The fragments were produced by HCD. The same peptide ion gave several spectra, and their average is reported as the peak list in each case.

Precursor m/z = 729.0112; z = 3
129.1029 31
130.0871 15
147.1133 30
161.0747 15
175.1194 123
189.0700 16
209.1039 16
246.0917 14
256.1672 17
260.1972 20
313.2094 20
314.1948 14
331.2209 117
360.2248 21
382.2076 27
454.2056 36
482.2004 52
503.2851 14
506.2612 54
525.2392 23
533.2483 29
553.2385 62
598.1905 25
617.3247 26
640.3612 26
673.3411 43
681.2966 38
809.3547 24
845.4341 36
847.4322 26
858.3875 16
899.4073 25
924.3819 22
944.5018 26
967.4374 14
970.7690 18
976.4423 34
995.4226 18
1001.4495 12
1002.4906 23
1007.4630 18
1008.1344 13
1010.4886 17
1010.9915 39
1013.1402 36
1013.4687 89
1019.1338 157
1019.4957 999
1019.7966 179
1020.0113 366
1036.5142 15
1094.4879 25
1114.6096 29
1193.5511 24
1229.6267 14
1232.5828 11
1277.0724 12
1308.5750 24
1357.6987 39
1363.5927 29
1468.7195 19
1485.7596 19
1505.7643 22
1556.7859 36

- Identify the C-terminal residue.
  Lysine, written K.

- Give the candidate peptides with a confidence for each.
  {"M[Oxidation]SEQHAQGADAVVDLNNELK": "99%"}

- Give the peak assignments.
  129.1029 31 y1-H2O
130.0871 15 y1-NH3
147.1133 30 y1
161.0747 15 ?
175.1194 123 ?
189.0700 16 ?
209.1039 16 int(HA)
246.0917 14 ?
256.1672 17 ?
260.1972 20 y2
313.2094 20 ?
314.1948 14 ?
331.2209 117 ?
360.2248 21 ?
382.2076 27 ?
454.2056 36 ?
482.2004 52 int(SEQH)
503.2851 14 y4
506.2612 54 ?
525.2392 23 ?
533.2483 29 ?
553.2385 62 ?
598.1905 25 ?
617.3247 26 y5
640.3612 26 ?
673.3411 43 ?
681.2966 38 ?
809.3547 24 ?
845.4341 36 y7
847.4322 26 y16^2+
858.3875 16 ?
899.4073 25 ?
924.3819 22 ?
944.5018 26 y8
967.4374 14 ?
970.7690 18 ?
976.4423 34 ?
995.4226 18 ?
1001.4495 12 ?
1002.4906 23 ?
1007.4630 18 ?
1008.1344 13 ?
1010.4886 17 y19-H2O^2+
1010.9915 39 y19-H2O^2+ M+1
1013.1402 36 ?
1013.4687 89 ?
1019.1338 157 ?
1019.4957 999 y19^2+
1019.7966 179 ?
1020.0113 366 y19^2+ M+1
1036.5142 15 ?
1094.4879 25 ?
1114.6096 29 y10
1193.5511 24 ?
1229.6267 14 y11
1232.5828 11 ?
1277.0724 12 ?
1308.5750 24 ?
1357.6987 39 y13
1363.5927 29 ?
1468.7195 19 y14-NH3
1485.7596 19 y14
1505.7643 22 ?
1556.7859 36 y15

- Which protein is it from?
  Lysine--tRNA ligase (lysS, P0A8N3), residues 1 to 20.

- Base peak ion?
  The signal at m/z 1019.4957 is annotated y19^2+: the last 19 residues (SEQHAQGADAVVDLNNELK), charge 2+.

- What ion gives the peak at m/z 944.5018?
  The signal at m/z 944.5018 is annotated y8: the last 8 residues (VDLNNELK), charge 1+.